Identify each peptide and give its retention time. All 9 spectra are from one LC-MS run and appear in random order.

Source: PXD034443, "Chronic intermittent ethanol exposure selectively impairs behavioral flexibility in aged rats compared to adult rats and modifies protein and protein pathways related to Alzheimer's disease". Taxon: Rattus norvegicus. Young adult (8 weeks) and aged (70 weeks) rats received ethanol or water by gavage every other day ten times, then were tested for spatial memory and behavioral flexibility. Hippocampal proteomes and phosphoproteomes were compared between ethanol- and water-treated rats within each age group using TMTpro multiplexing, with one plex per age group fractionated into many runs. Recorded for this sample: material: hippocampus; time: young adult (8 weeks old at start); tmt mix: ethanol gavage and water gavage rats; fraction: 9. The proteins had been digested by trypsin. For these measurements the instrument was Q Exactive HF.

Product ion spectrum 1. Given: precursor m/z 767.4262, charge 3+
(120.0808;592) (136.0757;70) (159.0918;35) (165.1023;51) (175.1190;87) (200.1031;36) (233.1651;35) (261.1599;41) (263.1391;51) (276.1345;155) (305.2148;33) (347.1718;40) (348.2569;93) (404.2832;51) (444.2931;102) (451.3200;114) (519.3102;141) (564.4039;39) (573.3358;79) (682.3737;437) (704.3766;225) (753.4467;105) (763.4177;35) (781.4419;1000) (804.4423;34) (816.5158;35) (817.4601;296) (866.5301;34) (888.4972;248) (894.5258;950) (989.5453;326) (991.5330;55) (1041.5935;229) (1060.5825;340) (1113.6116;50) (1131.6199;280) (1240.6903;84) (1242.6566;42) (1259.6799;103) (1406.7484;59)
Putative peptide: [TMTpro]-VDYVLFQAATAIMEAVVR 99%
Annotated peaks:
ion	m/z
imm F	120.0808
imm Y	136.0757
y1	175.1190
internal QA	200.1031
internal LF-CO	233.1651
internal LF	261.1599
internal YV	263.1391
internal FQ	276.1345
cleaved tag	305.2148
internal FQA	347.1718
b1	404.2832
y4	444.2931
b2	519.3102
y5	573.3358
b3	682.3737
y6	704.3766
a4	753.4467
b4	781.4419
y7	817.4601
a5	866.5301
y8	888.4972
b5	894.5258
y9	989.5453
b6	1041.5935
y10	1060.5825
y11-H2O	1113.6116
y11	1131.6199
b8	1240.6903
y12-NH3	1242.6566
y12	1259.6799
y13	1406.7484
tR = 109.7 min

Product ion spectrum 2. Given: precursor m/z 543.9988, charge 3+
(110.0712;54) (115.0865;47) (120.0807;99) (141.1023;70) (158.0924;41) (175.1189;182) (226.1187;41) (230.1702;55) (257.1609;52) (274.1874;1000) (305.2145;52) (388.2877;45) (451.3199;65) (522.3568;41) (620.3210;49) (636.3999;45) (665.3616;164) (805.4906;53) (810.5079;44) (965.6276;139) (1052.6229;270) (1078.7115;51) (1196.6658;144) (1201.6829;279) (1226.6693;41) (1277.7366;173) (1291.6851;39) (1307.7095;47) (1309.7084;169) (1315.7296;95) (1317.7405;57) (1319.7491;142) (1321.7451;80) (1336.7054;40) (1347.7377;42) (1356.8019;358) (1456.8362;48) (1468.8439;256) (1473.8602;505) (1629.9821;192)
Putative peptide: [TMTpro]-K[TMTpro]IDLYDVR 99%
Annotated peaks:
ion	m/z
y1-NH3	158.0924
y1	175.1189
y2-NH3	257.1609
y2	274.1874
cleaved tag	305.2145
y5	665.3616
b3	965.6276
b4	1078.7115
b6	1356.8019
parent	1629.9821
tR = 63.6 min

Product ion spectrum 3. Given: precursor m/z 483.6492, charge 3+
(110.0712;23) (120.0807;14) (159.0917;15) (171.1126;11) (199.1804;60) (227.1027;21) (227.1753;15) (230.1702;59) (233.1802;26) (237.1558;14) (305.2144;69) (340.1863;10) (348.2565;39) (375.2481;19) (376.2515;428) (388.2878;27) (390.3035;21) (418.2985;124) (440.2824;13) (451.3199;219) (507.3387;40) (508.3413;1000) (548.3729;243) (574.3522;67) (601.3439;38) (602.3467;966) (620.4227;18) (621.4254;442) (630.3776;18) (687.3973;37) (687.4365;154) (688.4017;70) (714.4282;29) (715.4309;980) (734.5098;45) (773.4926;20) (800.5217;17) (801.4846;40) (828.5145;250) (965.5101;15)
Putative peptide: [TMTpro]-APEIIIGK[TMTpro] 90% / [TMTpro]-APELLLGK[TMTpro] 10%
Annotated peaks (best match):
ion	m/z
internal IG	171.1126
internal II-CO	199.1804
internal PE	227.1027
internal II	227.1753
cleaved tag	305.2144
internal PEI	340.1863
a1	348.2565
b1	376.2515
y1	451.3199
y2	508.3413
a3	574.3522
b3	602.3467
y3	621.4254
a4	687.4365
b4	715.4309
y4	734.5098
a5	800.5217
b5	828.5145
tR = 80.1 min

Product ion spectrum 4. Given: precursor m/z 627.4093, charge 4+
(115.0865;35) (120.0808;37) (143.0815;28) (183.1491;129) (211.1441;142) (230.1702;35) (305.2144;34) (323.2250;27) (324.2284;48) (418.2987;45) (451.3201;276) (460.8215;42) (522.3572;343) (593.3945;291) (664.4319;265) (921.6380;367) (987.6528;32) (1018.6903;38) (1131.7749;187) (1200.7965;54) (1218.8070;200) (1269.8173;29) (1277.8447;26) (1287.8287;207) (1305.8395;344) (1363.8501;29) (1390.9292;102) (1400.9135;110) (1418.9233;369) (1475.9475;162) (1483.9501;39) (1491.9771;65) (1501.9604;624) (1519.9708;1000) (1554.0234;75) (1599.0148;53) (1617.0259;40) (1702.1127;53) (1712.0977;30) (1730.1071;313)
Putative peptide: [TMTpro]-IAK[TMTpro]PLSSLTPLIAAAK[TMTpro] 99%
Annotated peaks:
ion	m/z
internal AA-CO	115.0865
internal AA	143.0815
internal PL-CO	183.1491
internal PL	211.1441
cleaved tag	305.2144
internal PLI	324.2284
b1	418.2987
y1	451.3201
y2	522.3572
y3	593.3945
y4	664.4319
b3	921.6380
y7	987.6528
b4	1018.6903
b5	1131.7749
b6-H2O	1200.7965
b6	1218.8070
a7	1277.8447
b7-H2O	1287.8287
b7	1305.8395
a8	1390.9292
b8-H2O	1400.9135
b8	1418.9233
a9	1491.9771
b9-H2O	1501.9604
b9	1519.9708
b10-H2O	1599.0148
b10	1617.0259
a11	1702.1127
b11-H2O	1712.0977
b11	1730.1071
tR = 96.2 min

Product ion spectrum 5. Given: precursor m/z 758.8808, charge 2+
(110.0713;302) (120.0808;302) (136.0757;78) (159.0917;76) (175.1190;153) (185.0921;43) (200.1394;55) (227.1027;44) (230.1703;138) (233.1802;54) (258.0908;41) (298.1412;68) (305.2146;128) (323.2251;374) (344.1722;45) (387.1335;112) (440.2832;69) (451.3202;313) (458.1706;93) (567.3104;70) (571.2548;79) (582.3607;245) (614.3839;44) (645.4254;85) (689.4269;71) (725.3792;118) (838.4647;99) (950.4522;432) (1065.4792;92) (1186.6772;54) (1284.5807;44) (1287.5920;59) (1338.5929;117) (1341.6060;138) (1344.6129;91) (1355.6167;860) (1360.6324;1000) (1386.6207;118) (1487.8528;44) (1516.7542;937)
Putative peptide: [TMTpro]-FDSALC[Carbamidomethyl]SAWR 99%
Annotated peaks:
ion	m/z
imm F	120.0808
imm W	159.0917
y1	175.1190
cleaved tag	305.2146
y2-NH3	344.1722
b2	567.3104
b4	725.3792
b5	838.4647
y8	950.4522
y9	1065.4792
parent	1516.7542
tR = 81.9 min

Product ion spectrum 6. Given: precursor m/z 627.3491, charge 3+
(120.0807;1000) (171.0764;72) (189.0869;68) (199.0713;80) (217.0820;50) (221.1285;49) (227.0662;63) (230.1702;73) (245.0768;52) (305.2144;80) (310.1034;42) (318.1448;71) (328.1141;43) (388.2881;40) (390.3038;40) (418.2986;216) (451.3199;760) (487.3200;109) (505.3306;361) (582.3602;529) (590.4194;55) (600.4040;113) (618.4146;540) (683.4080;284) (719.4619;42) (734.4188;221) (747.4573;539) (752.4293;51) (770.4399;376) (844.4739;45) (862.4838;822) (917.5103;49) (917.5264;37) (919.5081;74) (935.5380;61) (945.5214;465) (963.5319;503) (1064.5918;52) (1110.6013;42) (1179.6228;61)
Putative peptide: [TMTpro]-LSLEDTFSTMK[TMTpro] 99%
Annotated peaks:
ion	m/z
imm F	120.0807
internal ST-H2O	171.0764
internal ST	189.0869
internal DT-H2O	199.0713
internal DT	217.0820
internal ED-H2O	227.0662
internal ED	245.0768
cleaved tag	305.2144
a1	390.3038
b1	418.2986
y1	451.3199
b2-H2O	487.3200
b2	505.3306
y2	582.3602
a3	590.4194
b3-H2O	600.4040
b3	618.4146
y3	683.4080
a4	719.4619
b4	747.4573
y4-H2O	752.4293
y4	770.4399
b5-H2O	844.4739
b5	862.4838
y5	917.5103
a6	935.5380
b6-H2O	945.5214
b6	963.5319
b7	1110.6013
b8-H2O	1179.6228
tR = 92.7 min

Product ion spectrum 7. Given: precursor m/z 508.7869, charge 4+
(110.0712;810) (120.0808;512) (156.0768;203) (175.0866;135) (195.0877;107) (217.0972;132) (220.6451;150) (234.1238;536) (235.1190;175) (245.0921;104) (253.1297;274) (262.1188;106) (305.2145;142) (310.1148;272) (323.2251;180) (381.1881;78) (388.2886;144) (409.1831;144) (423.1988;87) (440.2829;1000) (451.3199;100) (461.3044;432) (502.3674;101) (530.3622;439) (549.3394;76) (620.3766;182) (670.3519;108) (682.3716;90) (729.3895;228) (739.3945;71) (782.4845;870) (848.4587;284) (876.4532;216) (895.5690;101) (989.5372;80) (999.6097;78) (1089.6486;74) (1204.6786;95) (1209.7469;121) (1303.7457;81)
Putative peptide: [TMTpro]-NFYVDGHIPK[TMTpro]PH 99%
Annotated peaks:
ion	m/z
imm H	110.0712
imm F	120.0808
y1	156.0768
y2-H2O	235.1190
y2	253.1297
cleaved tag	305.2145
internal DGH	310.1148
internal VDGH	409.1831
internal DGHI	423.1988
b3	729.3895
y4	782.4845
y5	895.5690
y7	1089.6486
y8	1204.6786
y9	1303.7457
tR = 49.4 min

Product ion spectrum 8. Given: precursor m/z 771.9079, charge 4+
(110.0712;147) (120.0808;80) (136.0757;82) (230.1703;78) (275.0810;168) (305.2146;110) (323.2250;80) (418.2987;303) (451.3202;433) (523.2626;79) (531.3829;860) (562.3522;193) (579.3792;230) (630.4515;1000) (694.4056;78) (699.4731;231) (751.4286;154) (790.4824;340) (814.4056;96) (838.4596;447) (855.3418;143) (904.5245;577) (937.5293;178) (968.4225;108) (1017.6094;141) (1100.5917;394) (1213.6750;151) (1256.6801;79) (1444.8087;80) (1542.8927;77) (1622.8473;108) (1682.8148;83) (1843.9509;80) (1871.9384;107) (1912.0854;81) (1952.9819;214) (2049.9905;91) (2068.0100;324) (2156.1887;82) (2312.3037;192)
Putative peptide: [TMTpro]-LLVC[Carbamidomethyl]NIDGC[Carbamidomethyl]LTNGHIYVSGDQK[TMTpro] 99%
Annotated peaks:
ion	m/z
imm H	110.0712
imm Y	136.0757
internal C[Carbamidomethyl]N	275.0810
cleaved tag	305.2146
b1	418.2987
y1	451.3202
b2	531.3829
y2-NH3	562.3522
y2	579.3792
b3	630.4515
y3	694.4056
y4	751.4286
b4	790.4824
y5	838.4596
b5	904.5245
y6	937.5293
b6	1017.6094
y7	1100.5917
y8	1213.6750
y12	1622.8473
a14	1843.9509
b14	1871.9384
y15	1952.9819
y16-H2O	2049.9905
y16	2068.0100
tR = 88.1 min

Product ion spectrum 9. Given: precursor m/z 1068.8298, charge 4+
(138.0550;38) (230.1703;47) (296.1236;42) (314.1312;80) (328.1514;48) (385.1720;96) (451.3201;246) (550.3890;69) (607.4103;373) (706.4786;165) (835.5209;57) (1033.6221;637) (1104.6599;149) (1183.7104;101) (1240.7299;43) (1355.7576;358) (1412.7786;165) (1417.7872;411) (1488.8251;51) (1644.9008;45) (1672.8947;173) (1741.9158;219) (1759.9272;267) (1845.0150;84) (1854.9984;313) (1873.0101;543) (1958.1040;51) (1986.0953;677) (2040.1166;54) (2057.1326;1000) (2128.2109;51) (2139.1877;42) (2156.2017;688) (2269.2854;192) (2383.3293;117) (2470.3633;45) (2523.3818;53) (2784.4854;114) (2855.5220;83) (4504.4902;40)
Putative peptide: [TMTpro]-AFNNK[TMTpro]GDGPYSLIAVINSAQDAPSEAPTEVGVK[TMTpro] 99%
Annotated peaks:
ion	m/z
internal PTE	328.1514
internal APSE	385.1720
y1	451.3201
y2	550.3890
y3	607.4103
y4	706.4786
y5	835.5209
y7	1033.6221
y8	1104.6599
b5	1183.7104
b6	1240.7299
b7	1355.7576
b8	1412.7786
y11	1417.7872
y12	1488.8251
a10	1644.9008
b10	1672.8947
b11-H2O	1741.9158
b11	1759.9272
a12	1845.0150
b12-H2O	1854.9984
b12	1873.0101
a13	1958.1040
b13	1986.0953
b14-NH3	2040.1166
b14	2057.1326
a15	2128.2109
b15-NH3	2139.1877
b15	2156.2017
b16	2269.2854
b17	2383.3293
b18	2470.3633
b19-H2O	2523.3818
b21	2784.4854
b22	2855.5220
tR = 98.4 min